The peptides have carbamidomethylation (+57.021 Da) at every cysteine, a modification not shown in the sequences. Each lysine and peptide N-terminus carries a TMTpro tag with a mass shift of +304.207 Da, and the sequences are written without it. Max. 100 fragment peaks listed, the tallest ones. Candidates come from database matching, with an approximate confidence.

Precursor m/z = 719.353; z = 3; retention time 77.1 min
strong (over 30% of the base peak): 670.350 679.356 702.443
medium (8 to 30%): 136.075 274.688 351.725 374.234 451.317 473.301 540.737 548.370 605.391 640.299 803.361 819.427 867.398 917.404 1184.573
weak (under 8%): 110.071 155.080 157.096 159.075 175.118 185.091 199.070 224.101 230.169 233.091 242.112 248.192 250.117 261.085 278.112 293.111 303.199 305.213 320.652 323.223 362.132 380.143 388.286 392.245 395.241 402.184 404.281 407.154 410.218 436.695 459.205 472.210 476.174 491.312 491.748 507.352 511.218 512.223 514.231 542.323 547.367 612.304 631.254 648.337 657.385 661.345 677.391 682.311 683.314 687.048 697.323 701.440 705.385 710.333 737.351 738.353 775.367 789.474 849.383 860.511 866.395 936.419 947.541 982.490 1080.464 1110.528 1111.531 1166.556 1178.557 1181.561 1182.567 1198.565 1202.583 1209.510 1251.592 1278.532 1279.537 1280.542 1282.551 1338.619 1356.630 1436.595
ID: S[Phospho]PAYNYESASPGPK (very high, 99%)
Modifications: phosphorylation on S1
Share of listed intensity explained: 51%
Cleavages seen: 12 of 13
Measured neutral mass: 2155.037 Da
Stretches of unproven order: P2-A3
Peak labels: 136.075 [Imm-Y], 155.080 [internal-PG], 157.096 [internal-SP-28], 159.075 [internal-SA], 185.091 [internal-SP], 224.101 [internal-SPG-18], 242.112 [internal-SPG], 250.117 [internal-YN-28], 274.688 [y2^2], 278.112 [internal-YN], 293.111 [internal-YE], 303.199 [y3^2], 305.213 [whole tag], 351.725 [y4^2], 362.132 [internal-YES-18], 380.143 [internal-YES], 395.241 [y5^2], 407.154 [internal-NYE], 451.317 [y1], 472.210 [b1], 542.323 [b3-98], 548.370 [y2], 605.391 [y3], 612.304 [a3], 640.299 [b3], 702.443 [y4], 705.385 [b4-98], 775.367 [a4], 789.474 [y5], 803.361 [b4], 819.427 [b5-98], 860.511 [y6], 917.404 [b5], 947.541 [y7], 982.490 [b6-98], 1080.464 [b6], 1111.531 [b7-98], 1198.565 [b8-98], 1209.510 [b7], 1278.532 [b8-18], 1279.537 [b8-18 iso1], 1280.542 [b8-18 iso2], 1356.630 [b10-98], 1436.595 [b10-18]

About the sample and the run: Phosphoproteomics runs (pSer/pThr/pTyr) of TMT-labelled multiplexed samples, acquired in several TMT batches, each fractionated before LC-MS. Sample details: fraction: 6. Digested with trypsin. Fragmentation by HCD.